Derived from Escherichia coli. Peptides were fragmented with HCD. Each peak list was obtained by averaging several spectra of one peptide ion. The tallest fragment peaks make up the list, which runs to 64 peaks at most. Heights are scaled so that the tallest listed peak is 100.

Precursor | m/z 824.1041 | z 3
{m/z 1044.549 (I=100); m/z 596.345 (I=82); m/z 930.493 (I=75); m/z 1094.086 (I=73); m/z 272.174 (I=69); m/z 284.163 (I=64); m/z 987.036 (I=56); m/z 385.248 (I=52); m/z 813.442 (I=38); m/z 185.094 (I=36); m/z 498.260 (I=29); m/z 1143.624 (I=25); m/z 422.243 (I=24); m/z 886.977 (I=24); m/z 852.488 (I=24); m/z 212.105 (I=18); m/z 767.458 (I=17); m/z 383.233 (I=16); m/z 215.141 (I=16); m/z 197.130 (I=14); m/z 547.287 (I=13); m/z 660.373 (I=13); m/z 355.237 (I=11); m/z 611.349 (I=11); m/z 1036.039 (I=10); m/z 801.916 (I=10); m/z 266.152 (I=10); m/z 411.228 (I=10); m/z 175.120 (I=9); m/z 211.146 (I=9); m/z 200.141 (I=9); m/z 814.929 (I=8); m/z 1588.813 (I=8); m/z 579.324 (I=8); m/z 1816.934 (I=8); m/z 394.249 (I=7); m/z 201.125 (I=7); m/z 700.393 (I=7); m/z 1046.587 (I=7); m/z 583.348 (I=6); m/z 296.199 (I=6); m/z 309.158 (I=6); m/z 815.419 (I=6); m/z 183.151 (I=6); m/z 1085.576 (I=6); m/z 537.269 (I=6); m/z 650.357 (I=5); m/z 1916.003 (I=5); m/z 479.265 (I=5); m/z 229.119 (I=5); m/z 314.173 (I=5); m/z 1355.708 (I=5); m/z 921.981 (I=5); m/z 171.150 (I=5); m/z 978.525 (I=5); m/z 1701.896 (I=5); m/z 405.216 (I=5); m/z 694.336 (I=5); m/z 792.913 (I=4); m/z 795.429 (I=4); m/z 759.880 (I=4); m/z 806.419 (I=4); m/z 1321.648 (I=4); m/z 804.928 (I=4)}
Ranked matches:
1. SPVVDISFPEIEKFDRLPEPR: 99%
Modified residues: none | Elemental formula: C113H176N28O34 | Share of listed intensity explained: 68% | Bonds covered: 14 of 20 | Source protein: tRNA-2-methylthio-N(6)-dimethylallyladenosine synthase (miaB, P0AEI1) | Position in protein: 123-143
Annotation: y1 175.120, internal LP-CO 183.151, b2 185.094, internal PV 197.130, internal IS 201.125, internal LP 211.146, internal DI 229.119, b3-H2O 266.152, y2 272.174, b3 284.163, internal PVV 296.199, internal VVD 314.173, a4 355.237, b4 383.233, internal EKF 405.216, internal PVVD 411.228, b5 498.260, y9²⁺ 579.324, a6 583.348, b6 611.349, y11²⁺ 700.393, y6 767.458, y13-NH3²⁺ 804.928, y13²⁺ 813.442, y14²⁺ 886.977, b16-NH3²⁺ 921.981, b16²⁺ 930.493, b17-NH3²⁺ 978.525, b17²⁺ 987.036, y17-NH3²⁺ 1036.039, y17²⁺ 1044.549, y18-NH3²⁺ 1085.576, y18²⁺ 1094.086, y19²⁺ 1143.624